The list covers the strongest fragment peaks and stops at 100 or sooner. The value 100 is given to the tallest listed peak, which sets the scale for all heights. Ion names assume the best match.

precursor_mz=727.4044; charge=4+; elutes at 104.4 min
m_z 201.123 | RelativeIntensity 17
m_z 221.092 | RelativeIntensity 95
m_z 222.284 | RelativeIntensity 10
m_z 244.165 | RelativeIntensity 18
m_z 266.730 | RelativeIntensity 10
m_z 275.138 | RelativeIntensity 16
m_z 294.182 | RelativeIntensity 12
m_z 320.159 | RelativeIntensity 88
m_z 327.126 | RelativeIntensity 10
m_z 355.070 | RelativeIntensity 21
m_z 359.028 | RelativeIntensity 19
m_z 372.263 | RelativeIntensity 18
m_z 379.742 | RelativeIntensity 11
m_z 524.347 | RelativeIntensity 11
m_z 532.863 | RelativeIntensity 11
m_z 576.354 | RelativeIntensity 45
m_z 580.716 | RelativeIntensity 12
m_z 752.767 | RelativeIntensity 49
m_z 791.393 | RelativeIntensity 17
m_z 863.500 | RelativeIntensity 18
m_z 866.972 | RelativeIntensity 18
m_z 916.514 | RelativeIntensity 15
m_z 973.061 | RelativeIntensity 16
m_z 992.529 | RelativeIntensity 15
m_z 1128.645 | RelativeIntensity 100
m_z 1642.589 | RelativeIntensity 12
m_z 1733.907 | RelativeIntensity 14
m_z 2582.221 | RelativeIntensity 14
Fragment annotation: y2 +PK = 244.165 | y3 +K = 372.263 | y5 +GF = 576.354 | y8 +TSV = 863.500 | y9 +E = 992.529 | y16++ = 866.972 | y17++ +V = 916.514 | y18++ +L = 973.061 | y21++ +PTL = 1128.645 | y21+++ = 752.767 | b2 +YG = 221.092 | b3 +V = 320.159 | int. SI = 201.123 | int. PTLLV = 524.347
What it could be:
1. YGVMSIPTLLVLKDGEVVETSVGFKPK [0.90]
PTMs: none
Intensity explained: 73%
Cleavages seen: 11 of 26
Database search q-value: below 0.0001
Organism: Bacillus subtilis
Measured neutral mass: 2905.588 Da

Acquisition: The study covers Escherichia coli and Bacillus subtilis subsp. subtilis 6051-HGW. Sample conditions: strain: ATCC 6051; material: cells; medium: Bacillus minimal medium with glucose; treatment: glucose-2-13C labeling; dose: 0% 13C2 glucose (natural abundance). The protease here was trypsin. Instrument = Q Exactive Plus; fragmentation = HCD.